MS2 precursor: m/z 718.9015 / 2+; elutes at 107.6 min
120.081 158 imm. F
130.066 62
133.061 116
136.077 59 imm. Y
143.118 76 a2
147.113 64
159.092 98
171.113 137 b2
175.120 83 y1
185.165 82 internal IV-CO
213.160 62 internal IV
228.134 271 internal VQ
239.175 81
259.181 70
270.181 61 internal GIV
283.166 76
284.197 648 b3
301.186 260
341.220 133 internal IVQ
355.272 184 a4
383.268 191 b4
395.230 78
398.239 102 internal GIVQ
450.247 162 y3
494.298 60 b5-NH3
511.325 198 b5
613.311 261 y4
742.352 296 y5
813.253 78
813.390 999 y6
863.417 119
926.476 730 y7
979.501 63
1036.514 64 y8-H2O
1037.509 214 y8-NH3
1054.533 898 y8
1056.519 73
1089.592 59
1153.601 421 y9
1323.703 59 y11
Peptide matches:
#1 LGIVQIAEYFQR - 99%
Precursor error: +4.2 ppm | Intensity explained: 84% | Species: Saccharomyces cerevisiae | Measured neutral mass: 1435.788 Da | Order not shown by the fragments: F10-Q11

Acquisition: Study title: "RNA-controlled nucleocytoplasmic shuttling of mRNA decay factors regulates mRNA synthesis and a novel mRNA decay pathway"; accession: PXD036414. This one is from Saccharomyces cerevisiae. Recorded for this sample: treatment: anti-FLAG pull-down (bait Xrn1-FLAG); extract: SDS-PAGE in-gel tryptic digest. Digestion was done with trypsin. The peptide ions were fragmented by HCD; the mass spectrometer was Q Exactive.